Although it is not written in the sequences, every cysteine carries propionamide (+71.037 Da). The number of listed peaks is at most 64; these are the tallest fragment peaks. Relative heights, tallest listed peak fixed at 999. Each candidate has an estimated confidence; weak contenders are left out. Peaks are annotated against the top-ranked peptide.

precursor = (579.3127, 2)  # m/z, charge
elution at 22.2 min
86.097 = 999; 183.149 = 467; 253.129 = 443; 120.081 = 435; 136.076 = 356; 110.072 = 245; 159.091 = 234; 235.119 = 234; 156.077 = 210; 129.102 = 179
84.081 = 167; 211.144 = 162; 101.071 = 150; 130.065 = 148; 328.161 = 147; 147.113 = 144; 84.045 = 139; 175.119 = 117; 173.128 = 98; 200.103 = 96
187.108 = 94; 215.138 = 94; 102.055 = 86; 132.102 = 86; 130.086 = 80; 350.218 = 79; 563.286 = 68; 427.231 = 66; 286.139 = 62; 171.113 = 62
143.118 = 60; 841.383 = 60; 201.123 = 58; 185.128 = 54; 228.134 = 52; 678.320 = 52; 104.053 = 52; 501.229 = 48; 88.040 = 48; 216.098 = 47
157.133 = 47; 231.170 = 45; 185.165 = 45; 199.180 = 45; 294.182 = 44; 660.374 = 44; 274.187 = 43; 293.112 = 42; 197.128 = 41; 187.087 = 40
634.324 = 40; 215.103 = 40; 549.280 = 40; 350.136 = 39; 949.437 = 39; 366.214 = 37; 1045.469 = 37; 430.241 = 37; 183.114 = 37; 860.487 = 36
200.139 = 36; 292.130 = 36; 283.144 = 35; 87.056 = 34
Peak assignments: 84.045 = Q-NH3 immonium, 86.097 = L/I immonium, 88.040 = D immonium, 101.071 = Q immonium, 132.102 = y1, 200.103 = b2, 231.170 = y2, 328.161 = b3, 427.231 = b4
Proposed peptides:
  AQQVSQGLDVL (weak)
Neutral mass: 1156.611 Da

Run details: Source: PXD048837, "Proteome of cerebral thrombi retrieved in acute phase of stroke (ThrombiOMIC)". Biological source: Homo sapiens. Enzymatic digestion was performed using trypsin. Measured on Q Exactive (HCD).